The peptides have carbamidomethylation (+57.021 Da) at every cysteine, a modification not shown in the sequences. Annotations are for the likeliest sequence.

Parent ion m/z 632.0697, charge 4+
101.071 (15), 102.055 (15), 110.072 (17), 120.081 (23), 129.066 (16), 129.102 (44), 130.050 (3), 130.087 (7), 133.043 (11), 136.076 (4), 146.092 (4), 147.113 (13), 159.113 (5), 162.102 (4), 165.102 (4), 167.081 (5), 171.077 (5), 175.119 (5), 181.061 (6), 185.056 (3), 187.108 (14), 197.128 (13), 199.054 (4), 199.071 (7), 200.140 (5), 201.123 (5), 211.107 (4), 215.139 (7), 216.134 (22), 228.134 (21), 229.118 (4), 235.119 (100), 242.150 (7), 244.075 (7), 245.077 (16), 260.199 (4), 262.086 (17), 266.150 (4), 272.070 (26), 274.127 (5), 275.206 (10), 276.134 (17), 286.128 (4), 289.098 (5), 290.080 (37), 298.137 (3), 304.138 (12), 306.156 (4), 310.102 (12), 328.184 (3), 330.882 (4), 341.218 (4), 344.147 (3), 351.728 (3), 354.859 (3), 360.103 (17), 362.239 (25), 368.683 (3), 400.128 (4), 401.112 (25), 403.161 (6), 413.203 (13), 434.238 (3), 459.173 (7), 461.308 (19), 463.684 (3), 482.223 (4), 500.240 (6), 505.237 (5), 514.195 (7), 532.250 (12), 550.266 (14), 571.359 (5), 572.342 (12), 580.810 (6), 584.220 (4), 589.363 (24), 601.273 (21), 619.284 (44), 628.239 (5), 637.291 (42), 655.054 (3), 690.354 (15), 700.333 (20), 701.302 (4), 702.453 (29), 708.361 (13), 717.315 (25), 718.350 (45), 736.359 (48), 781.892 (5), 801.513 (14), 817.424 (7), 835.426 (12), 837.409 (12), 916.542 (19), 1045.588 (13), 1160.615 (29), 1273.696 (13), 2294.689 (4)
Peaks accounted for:
y1 147.113
y2 275.206
y3 362.239
y4 461.308
y5 589.363
y5 3+ 197.128
y6 702.453
y6 2+ 351.728
y7 801.513
y8 916.542
y9 1045.588
y10 1160.615
y10 2+ 580.810
y11 1273.696
y13 2+ 781.892
b2 235.119
b5 550.266
b6 637.291
b7 736.359
b7 2+ 368.683
b8 835.426
y1-H2O 129.102
y1-NH3 130.087
y5-H2O 571.359
y5-NH3 572.342
y14-NH3 2+ 837.409
b3-H2O 304.138
b5-H2O 532.250
b6-H2O 619.284
b7-H2O 718.350
b8-H2O 817.424
a7 708.361
int SV-CO 159.113
int SV 187.108
int VQ-CO 200.140
int VE-CO 201.123
int VE-H2O 211.107
int SK 216.134
int VQ 228.134
int VE 229.118
int IQ 242.150
int DE 245.077
int CE-CO 262.086
int CE-H2O 272.070
int QC 289.098
int CE 290.080
int DVI 328.184
int VIQ 341.218
int EDV 344.147
int DED 360.103
int CEI 403.161
int PSVE 413.203
int DEDV 459.173
immonium Q 101.071
immonium E 102.055
immonium H 110.072
immonium C(cam) 133.043
Interpretation: HPSVESVVQCEIDEDVIQVSKK
Probability correct: 99%
Chemical formula: C107H177N29O39S
Monoisotopic mass: 2524.2479 Da
Bond coverage: 17 of 21
Source protein: Spermidine synthase (SRM, P19623)
Order not shown by the fragments: H1-P2, S3-E5, C10-E11

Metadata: The sample was prepared from Homo sapiens. Recorded for this sample: strain: HUVEC (primary human umbilical vein endothelial cells); material: endothelial cells; treatment: interleukin 1-beta; extract: cytoplasmic fraction; method: Q Exactive, data-dependent acquisition, label-free. The proteins underwent trypsin digestion. Fragmented using HCD.